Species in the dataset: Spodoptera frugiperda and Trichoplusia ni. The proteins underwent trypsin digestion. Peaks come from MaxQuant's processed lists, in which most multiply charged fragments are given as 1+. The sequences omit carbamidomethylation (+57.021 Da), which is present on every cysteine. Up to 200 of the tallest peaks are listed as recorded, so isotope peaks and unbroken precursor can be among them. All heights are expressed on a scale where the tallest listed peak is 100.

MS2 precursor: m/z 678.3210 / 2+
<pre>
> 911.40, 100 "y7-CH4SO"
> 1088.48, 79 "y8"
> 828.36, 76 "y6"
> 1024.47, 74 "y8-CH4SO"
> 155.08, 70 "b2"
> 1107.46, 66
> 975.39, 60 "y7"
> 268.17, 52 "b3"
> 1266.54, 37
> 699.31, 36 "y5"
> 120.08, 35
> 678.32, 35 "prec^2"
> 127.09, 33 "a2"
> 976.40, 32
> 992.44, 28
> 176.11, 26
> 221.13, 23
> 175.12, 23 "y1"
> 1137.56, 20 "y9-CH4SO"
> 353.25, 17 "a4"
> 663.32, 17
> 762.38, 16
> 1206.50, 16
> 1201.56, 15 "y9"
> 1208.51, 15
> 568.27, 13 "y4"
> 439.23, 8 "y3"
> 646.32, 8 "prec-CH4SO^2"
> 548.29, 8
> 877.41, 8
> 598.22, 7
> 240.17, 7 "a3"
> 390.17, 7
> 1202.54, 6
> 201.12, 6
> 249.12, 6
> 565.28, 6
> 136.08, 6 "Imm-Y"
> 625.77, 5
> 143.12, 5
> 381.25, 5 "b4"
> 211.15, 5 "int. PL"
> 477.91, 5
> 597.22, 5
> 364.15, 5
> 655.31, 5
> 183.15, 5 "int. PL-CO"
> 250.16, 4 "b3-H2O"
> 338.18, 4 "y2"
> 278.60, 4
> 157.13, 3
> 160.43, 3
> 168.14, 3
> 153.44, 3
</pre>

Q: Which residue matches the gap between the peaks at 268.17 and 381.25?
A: A residue mass of 113.08, that of leucine or isoleucine (L/I), matches the observed gap of 113.08.

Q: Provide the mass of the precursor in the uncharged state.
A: Taking the proton mass 1.00728 off the m/z and then multiplying by 2 gives 1354.627 Da.

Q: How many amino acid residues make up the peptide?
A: Number of residues: 11.

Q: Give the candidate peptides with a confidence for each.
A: GPLLM[Oxidation]EMETYR [99%]